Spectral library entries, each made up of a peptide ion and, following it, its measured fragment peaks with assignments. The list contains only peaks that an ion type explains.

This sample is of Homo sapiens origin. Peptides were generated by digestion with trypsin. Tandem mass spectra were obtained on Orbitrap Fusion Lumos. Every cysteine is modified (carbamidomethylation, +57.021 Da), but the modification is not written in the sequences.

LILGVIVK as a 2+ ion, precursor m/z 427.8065
129.102;5 y1-H2O+
130.086;3 y1-NH3+
147.113;9 y1+
171.113;2 int LG
185.165;4 int VI-CO
199.180;100 a2+
213.159;3 int VI
227.175;25 b2+
246.181;20 y2+
270.181;34 int LGV
284.197;2 int ILG
341.256;4 y3-H2O+
359.266;11 y3+
369.250;11 int GVIV
383.266;20 int ILGV
458.334;3 y4+
496.351;2 b5+
515.354;21 y5+
628.438;83 y6+
741.522;13 y7+
Estimated probability: 0.99

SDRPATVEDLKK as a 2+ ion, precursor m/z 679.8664
129.102;63 y1-H2O+
130.086;7 y1-NH3+
147.112;14 y1+
242.186;7 int LK
245.076;2 int ED
257.198;4 y2-H2O+
275.208;16 y2+
359.168;10 b3+
388.292;13 y3+
503.322;4 y4+
578.837;10 y10++
610.294;3 b6-H2O+
613.286;2 int PATVED
628.307;5 b6+
699.377;3 a7+
727.371;6 b7+
856.416;9 b8+
953.429;2 b9-H2O+
971.443;100 b9+
1000.566;8 y9+
1084.526;39 b10+
1212.616;16 b11+
Estimated probability: 0.99

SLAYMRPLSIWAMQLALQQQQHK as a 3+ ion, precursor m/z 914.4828
159.091;77 W immonium
173.128;36 a2+
272.162;22 b3+
284.171;24 y2+
435.215;26 b4+
651.327;22 y5-NH3+
695.373;44 b12++
722.371;25 b6+
796.408;45 y6+
909.482;43 y7+
980.521;73 y8+
1093.601;74 y9+
1132.620;100 b10+
1204.636;34 y10-NH3+
1221.679;32 y10+
1318.695;42 b11+
1389.720;60 b12+
Estimated probability: 0.99